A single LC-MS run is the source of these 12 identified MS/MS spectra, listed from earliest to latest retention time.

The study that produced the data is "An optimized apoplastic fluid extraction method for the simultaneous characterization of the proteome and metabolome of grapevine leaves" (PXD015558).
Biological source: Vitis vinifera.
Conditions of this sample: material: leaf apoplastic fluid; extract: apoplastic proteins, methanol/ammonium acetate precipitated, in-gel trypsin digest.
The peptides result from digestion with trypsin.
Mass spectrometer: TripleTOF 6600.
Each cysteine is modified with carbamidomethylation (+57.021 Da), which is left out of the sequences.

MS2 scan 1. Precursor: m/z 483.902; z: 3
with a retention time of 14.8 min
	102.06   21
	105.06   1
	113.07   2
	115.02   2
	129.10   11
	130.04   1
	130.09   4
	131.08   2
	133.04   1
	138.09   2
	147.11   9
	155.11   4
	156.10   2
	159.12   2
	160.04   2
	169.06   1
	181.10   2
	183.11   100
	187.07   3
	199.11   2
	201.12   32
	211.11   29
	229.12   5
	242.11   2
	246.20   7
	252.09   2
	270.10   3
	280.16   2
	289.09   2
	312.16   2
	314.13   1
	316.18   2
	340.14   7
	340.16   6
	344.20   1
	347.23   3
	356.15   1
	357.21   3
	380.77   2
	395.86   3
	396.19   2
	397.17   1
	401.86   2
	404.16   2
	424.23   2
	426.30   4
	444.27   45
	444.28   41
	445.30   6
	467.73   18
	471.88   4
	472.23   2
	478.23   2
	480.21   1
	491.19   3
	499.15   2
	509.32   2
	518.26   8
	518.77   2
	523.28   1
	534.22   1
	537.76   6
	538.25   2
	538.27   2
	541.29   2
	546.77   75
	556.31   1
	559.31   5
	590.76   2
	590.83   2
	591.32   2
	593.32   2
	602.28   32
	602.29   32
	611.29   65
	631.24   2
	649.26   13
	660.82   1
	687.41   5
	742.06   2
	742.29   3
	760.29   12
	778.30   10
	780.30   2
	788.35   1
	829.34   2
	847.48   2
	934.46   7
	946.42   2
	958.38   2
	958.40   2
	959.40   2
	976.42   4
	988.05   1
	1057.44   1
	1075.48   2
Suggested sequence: EVEGTSCKDPTVK
Certainty: high
PTMs: only the fixed ones; Formula: C59H100N16O24S; Monoisotopic mass: 1448.6817 Da; Intensity explained: 56%; Organism: Vitis vinifera
Annotation: a1 = 102.06 | y1-H2O = 129.10 | y1-NH3 = 130.09 | y1 = 147.11 | internal EG-H2O = 169.06 | internal PT-H2O = 181.10 | internal EG = 187.07 | internal PT = 199.11 | a2 = 201.12 | b2-H2O = 211.11 | b2 = 229.12 | y5 2+ = 280.16 | internal DPT = 314.13 | b3-H2O = 340.14 | y6 2+ = 344.20 | y3 = 347.23 | b4-H2O = 397.17 | internal CKD = 404.16 | y7 2+ = 424.23 | y4 = 444.28 | y4 M+1 = 445.30 | y8 2+ = 467.73 | parent-NH3 3+ = 478.23 | internal SCKD = 491.19 | y9 2+ = 518.26 | y10-H2O 2+ = 537.76 | y10-NH3 2+ = 538.25 | y5-H2O = 541.29 | y10 2+ = 546.77 | y5 = 559.31 | y11-H2O 2+ = 602.29 | y11 2+ = 611.29 | y12 2+ = 660.82 | y6 = 687.41 | y8 = 934.46 | y10-NH3 = 1075.48

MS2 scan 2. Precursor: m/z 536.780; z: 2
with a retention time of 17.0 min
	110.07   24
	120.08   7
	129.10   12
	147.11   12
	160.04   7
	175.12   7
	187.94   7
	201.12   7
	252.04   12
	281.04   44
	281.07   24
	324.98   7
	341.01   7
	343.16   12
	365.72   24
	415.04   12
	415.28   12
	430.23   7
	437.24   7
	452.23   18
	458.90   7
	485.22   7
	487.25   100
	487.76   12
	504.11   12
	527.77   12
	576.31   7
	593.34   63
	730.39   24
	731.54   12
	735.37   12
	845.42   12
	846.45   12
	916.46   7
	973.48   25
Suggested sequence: VGADHGVVYR
Certainty: high
PTMs: none; Formula: C47H73N15O14; Monoisotopic mass: 1071.5461 Da; Intensity explained: 57%
Annotation: Imm-H = 110.07 | a2 = 129.10 | y1 = 175.12 | b4 = 343.16 | y3 = 437.24 | y9 2+ = 487.25 | y9 2+ M+1 = 487.76 | parent-H2O 2+ = 527.77 | y5-NH3 = 576.31 | y5 = 593.34 | y6 = 730.39 | b8 = 735.37 | y7 = 845.42 | y8 = 916.46 | y9 = 973.48

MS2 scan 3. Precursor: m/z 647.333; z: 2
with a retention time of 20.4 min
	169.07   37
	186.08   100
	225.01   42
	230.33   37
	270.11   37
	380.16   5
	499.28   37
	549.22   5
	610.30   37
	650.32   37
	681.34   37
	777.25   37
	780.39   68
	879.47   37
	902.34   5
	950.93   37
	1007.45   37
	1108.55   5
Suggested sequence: GQTQVVAGTNYR
Certainty: fairly high
PTMs: none; Formula: C54H88N18O19; Monoisotopic mass: 1292.6473 Da; Intensity explained: 56%; Organism: Vitis vinifera
Annotation: b2-NH3 = 169.07 | b2 = 186.08 | b3-NH3 = 270.11 | y5 = 610.30 | y6 = 681.34 | y7 = 780.39 | y8 = 879.47 | y10 = 1108.55

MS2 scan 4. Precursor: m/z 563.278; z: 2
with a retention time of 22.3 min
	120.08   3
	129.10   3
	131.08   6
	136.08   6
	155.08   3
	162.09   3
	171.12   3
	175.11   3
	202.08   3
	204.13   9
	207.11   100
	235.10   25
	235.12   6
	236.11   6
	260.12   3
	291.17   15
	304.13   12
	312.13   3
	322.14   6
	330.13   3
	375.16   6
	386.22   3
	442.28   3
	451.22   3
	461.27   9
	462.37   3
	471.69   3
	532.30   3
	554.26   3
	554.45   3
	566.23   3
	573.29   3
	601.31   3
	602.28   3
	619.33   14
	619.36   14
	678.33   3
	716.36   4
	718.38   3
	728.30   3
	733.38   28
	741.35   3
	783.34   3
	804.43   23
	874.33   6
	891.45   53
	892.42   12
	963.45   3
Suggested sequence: SFSANSAGISGK
Certainty: high
PTMs: none; Formula: C47H76N14O18; Monoisotopic mass: 1124.5462 Da; Intensity explained: 71%
Annotation: Imm-F = 120.08 | y1-H2O = 129.10 | internal NS = 202.08 | y2 = 204.13 | a2 = 207.11 | b2 = 235.10 | y3 = 291.17 | b3-H2O = 304.13 | b3 = 322.14 | b4-H2O = 375.16 | y5 = 461.27 | y6 = 532.30 | parent-H2O 2+ = 554.26 | y7-H2O = 601.31 | y7 = 619.33 | y8-NH3 = 716.36 | y8 = 733.38 | y9 = 804.43 | y10 = 891.45

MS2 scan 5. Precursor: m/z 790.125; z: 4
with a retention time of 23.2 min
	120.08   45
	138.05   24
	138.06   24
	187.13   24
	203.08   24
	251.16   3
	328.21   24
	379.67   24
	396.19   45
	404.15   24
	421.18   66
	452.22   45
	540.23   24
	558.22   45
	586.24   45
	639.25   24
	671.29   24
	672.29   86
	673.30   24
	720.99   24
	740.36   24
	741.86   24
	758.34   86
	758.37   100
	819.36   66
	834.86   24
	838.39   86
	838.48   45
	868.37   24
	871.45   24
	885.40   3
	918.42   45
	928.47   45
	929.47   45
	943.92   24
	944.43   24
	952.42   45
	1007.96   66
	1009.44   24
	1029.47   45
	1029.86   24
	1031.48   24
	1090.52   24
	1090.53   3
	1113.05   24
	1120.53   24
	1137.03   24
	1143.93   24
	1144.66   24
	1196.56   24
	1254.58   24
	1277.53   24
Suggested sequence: KNSNNNFVTAQGREDPNQNTGISIHNCK
Certainty: fairly high
PTMs: only the fixed ones; Formula: C128H205N45O47S; Monoisotopic mass: 3156.4755 Da; Intensity explained: 56%
Annotation: Imm-F = 120.08 | y6 2+ = 379.67 | y3-NH3 = 404.15 | y3 = 421.18 | internal SIHN = 452.22 | b5-H2O = 540.23 | b6 = 672.29 | b6 M+1 = 673.30 | y6-H2O = 740.36 | y13 2+ = 741.86 | y6 = 758.37 | b7 = 819.36 | b15 2+ = 838.39 | y7 = 871.45 | b8 = 918.42 | y8 = 928.47 | y8 M+1 = 929.47 | b17 2+ = 943.92 | b17 2+ M+1 = 944.43 | b18 2+ = 1007.96 | y9 = 1029.47 | b10 = 1090.53 | y20 2+ = 1120.53 | y11-NH3 = 1254.58

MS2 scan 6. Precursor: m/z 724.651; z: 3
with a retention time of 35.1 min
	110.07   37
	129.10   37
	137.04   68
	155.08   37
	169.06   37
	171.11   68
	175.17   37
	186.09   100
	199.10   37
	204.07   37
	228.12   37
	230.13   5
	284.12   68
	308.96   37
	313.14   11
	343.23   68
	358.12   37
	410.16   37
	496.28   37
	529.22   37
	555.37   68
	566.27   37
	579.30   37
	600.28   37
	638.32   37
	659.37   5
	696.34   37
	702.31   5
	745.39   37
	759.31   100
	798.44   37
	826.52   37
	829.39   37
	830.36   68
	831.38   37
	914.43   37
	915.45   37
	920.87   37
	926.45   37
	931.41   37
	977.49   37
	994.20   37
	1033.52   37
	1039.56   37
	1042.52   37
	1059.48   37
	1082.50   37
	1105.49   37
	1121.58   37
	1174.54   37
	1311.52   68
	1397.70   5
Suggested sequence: GQFYDHLHDQTAGFYGCR
Certainty: fairly high
PTMs: only the fixed ones; Formula: C96H130N28O29S; Monoisotopic mass: 2170.9279 Da; Intensity explained: 27%
Annotation: Imm-H = 110.07 | b2-NH3 = 169.06 | b2 = 186.09 | y5 = 702.31 | y6 = 759.31 | y7 = 830.36 | y7 M+1 = 831.38 | y8 = 931.41 | y9 = 1059.48 | y10 = 1174.54 | y11 = 1311.52

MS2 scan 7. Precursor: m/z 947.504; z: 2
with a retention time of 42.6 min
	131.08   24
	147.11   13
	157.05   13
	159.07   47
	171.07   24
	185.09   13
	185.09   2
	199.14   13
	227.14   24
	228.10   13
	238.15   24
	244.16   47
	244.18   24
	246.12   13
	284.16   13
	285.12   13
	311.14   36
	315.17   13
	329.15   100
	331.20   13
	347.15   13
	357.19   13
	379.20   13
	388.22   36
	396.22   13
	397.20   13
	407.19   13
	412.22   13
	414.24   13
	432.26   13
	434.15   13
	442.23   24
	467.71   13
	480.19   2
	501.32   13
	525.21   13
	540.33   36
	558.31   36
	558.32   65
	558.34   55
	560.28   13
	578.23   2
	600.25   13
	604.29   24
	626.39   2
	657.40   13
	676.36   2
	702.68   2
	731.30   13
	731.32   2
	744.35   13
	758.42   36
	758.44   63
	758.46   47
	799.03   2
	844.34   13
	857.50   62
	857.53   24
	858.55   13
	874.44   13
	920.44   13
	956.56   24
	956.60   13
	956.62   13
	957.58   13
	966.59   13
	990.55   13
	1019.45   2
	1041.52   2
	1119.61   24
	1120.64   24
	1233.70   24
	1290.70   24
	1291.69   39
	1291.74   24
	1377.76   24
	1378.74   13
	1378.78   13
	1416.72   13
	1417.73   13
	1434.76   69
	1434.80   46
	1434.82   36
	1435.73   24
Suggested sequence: SASTLGSGNYVVTVGLGSPK
Certainty: high
PTMs: none; Formula: C82H136N22O29; Monoisotopic mass: 1892.9844 Da; Intensity explained: 51%
Annotation: a2 = 131.08 | y1 = 147.11 | b2 = 159.07 | internal SP = 185.09 | internal VV = 199.14 | y2-NH3 = 227.14 | b3-H2O = 228.10 | y2 = 244.16 | internal LGSG = 315.17 | b4-H2O = 329.15 | y3 = 331.20 | b4 = 347.15 | y4 = 388.22 | b5-H2O = 442.23 | y5 = 501.32 | y6-H2O = 540.33 | y6 = 558.32 | b7 = 604.29 | y7 = 657.40 | y8 = 758.44 | y9 = 857.50 | b10-H2O = 920.44 | y10 = 956.60 | b11-H2O = 1019.45 | y11 = 1119.61 | y12 = 1233.70 | y13 = 1290.70 | y14 = 1377.76 | y14 M+1 = 1378.74 | y14 M+1 = 1378.78 | y15-H2O = 1416.72 | y15-NH3 = 1417.73 | y15 = 1434.76

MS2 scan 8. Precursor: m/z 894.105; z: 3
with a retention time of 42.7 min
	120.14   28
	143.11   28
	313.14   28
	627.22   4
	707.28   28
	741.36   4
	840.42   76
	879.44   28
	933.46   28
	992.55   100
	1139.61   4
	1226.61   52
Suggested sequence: GLLHSDQQLFNGGSTDAVVNTYSTR
Certainty: fairly high
PTMs: none; Formula: C114H178N34O41; Monoisotopic mass: 2679.2889 Da; Intensity explained: 72%
Annotation: a2 = 143.11 | y6 = 741.36 | y7 = 840.42 | b8 = 879.44 | b9 = 992.55 | b10 = 1139.61 | y11 = 1226.61

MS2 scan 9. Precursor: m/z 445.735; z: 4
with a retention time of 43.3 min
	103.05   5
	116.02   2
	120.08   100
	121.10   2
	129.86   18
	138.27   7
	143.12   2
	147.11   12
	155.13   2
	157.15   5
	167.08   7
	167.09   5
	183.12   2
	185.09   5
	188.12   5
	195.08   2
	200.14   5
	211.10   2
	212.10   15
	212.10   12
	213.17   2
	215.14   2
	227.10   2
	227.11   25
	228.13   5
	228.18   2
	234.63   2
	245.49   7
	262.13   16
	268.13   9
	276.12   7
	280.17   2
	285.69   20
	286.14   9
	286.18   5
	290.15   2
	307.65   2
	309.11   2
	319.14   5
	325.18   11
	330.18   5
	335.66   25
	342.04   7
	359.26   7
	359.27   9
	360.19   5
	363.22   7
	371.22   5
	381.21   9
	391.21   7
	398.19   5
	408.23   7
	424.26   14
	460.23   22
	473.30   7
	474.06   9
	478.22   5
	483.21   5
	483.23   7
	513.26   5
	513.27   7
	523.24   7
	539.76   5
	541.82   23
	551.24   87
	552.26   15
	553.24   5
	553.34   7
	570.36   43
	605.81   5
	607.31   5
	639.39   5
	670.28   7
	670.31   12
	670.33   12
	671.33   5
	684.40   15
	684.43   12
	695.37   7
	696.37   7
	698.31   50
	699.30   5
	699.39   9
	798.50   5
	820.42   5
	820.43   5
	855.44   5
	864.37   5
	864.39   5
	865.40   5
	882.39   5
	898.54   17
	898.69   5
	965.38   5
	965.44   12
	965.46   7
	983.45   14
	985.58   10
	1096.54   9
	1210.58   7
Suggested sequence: SRFCFPSTLNPNLVK
Certainty: high
PTMs: only the fixed ones; Formula: C80H126N22O22S; Monoisotopic mass: 1778.9138 Da; Intensity explained: 60%; Organism: Vitis vinifera
Annotation: Imm-F = 120.08 | y1 = 147.11 | internal PS-H2O = 167.09 | internal PS = 185.09 | internal LN-CO = 200.14 | internal NP = 212.10 | internal TL = 215.14 | b2-NH3 = 227.11 | internal LN = 228.13 | internal PST-H2O = 268.13 | b4 2+ = 276.12 | y5 2+ = 285.69 | internal PST = 286.14 | y5 2+ M+1 = 286.18 | y3 = 359.26 | a3 = 363.22 | b3 = 391.21 | b6 2+ = 398.19 | internal PNLV = 424.26 | y4 = 473.30 | b8-H2O 2+ = 483.21 | internal PSTLN = 513.27 | b9-H2O 2+ = 539.76 | y10 2+ = 541.82 | b4 = 551.24 | y5-NH3 = 553.34 | y5 = 570.36 | b10 2+ = 605.81 | y6 = 684.40 | y12 2+ = 695.37 | b5 = 698.31 | b7-H2O = 864.39 | b7-NH3 = 865.40 | b7 = 882.39 | y8 = 898.54 | b8-H2O = 965.44 | b8 = 983.45 | y9 = 985.58 | b9 = 1096.54 | b10 = 1210.58

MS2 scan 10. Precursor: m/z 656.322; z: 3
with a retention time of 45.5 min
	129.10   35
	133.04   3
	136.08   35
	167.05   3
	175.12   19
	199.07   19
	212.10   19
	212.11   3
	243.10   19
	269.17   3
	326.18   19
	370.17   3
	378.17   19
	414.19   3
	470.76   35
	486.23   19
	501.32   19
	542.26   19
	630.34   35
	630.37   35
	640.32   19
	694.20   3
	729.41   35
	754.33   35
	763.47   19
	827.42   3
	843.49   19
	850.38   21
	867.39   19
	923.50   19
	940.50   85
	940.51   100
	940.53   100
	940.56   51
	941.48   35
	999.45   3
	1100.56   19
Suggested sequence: QNYYANICPNVENIVR
Certainty: high
PTMs: only the fixed ones; Formula: C85H131N25O27S; Monoisotopic mass: 1965.9367 Da; Intensity explained: 46%
Annotation: y1 = 175.12 | internal PN = 212.11 | b2 = 243.10 | a3 = 378.17 | y8 2+ = 470.76 | y4 = 501.32 | y9-NH3 2+ = 542.26 | y5 = 630.37 | y6 = 729.41 | b6 = 754.33 | y7 = 843.49 | b7-NH3 = 850.38 | b7 = 867.39 | y8-NH3 = 923.50 | y8 = 940.51 | y9 = 1100.56

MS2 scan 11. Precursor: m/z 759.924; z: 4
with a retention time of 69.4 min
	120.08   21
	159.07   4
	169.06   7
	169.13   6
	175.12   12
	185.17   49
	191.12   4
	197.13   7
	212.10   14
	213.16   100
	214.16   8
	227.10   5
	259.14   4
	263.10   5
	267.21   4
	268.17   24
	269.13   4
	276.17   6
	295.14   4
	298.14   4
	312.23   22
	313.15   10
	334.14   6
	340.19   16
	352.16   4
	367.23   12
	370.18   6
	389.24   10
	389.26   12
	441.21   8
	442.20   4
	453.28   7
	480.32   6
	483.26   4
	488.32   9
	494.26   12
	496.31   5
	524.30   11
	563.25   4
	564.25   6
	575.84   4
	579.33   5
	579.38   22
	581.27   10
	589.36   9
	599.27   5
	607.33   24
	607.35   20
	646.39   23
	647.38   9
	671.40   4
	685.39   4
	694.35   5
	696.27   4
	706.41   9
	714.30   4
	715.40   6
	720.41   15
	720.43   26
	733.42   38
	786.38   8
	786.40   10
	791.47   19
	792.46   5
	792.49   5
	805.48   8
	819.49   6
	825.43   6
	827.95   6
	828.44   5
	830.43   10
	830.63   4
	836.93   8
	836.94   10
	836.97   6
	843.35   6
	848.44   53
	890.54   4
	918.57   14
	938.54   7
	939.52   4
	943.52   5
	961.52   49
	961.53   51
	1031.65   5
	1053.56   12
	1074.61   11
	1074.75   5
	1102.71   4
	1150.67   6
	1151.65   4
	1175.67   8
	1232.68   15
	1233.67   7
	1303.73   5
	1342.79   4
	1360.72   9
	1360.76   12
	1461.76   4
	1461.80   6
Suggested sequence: VLVPVAPELLAFDPNTGAGTIIDSGTVITR
Certainty: high
PTMs: none; Formula: C137H226N34O43; Monoisotopic mass: 3035.6543 Da; Intensity explained: 67%
Annotation: Imm-F = 120.08 | internal TG = 159.07 | internal VP-CO = 169.13 | y1 = 175.12 | a2 = 185.17 | internal VP = 197.13 | internal PN = 212.10 | b2 = 213.16 | b2 M+1 = 214.16 | y2-NH3 = 259.14 | internal FD = 263.10 | internal PVA = 268.17 | y2 = 276.17 | internal PNT-H2O = 295.14 | internal APE = 298.14 | b3 = 312.23 | internal PNT = 313.15 | internal AFD = 334.14 | internal PEL = 340.19 | internal VPVA = 367.23 | internal PNTG = 370.18 | y3 = 389.24 | internal PNTGA = 441.21 | internal PELL = 453.28 | y4 = 488.32 | internal PVAPE = 494.26 | internal PELLA = 524.30 | y11-H2O 2+ = 579.33 | b6 = 579.38 | y5 = 589.36 | internal PVAPEL = 607.35 | y6 = 646.39 | y6 M+1 = 647.38 | y7-H2O = 715.40 | y7 = 733.42 | b8 = 805.48 | y17-H2O 2+ = 827.95 | y17-NH3 2+ = 828.44 | y8-H2O = 830.43 | y17 2+ = 836.94 | y8 = 848.44 | b9 = 918.57 | y9-H2O = 943.52 | y9 = 961.53 | b10 = 1031.65 | y10 = 1074.61 | b11 = 1102.71 | y11 = 1175.67 | y12 = 1232.68 | y12 M+1 = 1233.67 | y13 = 1303.73 | y14 = 1360.76 | b14 = 1461.80

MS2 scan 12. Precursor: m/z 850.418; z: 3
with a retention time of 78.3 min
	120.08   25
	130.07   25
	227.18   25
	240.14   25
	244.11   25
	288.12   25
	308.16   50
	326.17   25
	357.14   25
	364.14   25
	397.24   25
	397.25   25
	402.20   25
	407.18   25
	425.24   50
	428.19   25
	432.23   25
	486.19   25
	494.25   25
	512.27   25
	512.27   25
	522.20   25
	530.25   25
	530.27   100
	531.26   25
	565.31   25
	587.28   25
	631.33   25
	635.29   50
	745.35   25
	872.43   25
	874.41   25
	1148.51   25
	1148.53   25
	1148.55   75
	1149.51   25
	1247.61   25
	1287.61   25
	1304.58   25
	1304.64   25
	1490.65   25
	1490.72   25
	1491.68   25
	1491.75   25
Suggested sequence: [Gln->pyro-Glu]-QTLVSATDFIWGVFQQNTPEER
Certainty: fairly high
PTMs: cyclisation to pyroglutamate on the N-terminus; Formula: C115H169N29O37; Monoisotopic mass: 2548.2234 Da; Intensity explained: 46%
Annotation: Imm-F = 120.08 | internal WG = 244.11 | internal ATD = 288.12 | b3-H2O = 308.16 | b3 = 326.17 | b4 = 425.24 | y7-H2O 2+ = 428.19 | b5-H2O = 494.25 | y4-H2O = 512.27 | b5 = 512.27 | y4 = 530.27 | b6-H2O = 565.31 | y5 = 631.33 | y6 = 745.35 | y9 = 1148.53 | y10 = 1247.61 | y11-NH3 = 1287.61 | y11 = 1304.64 | y12 = 1490.72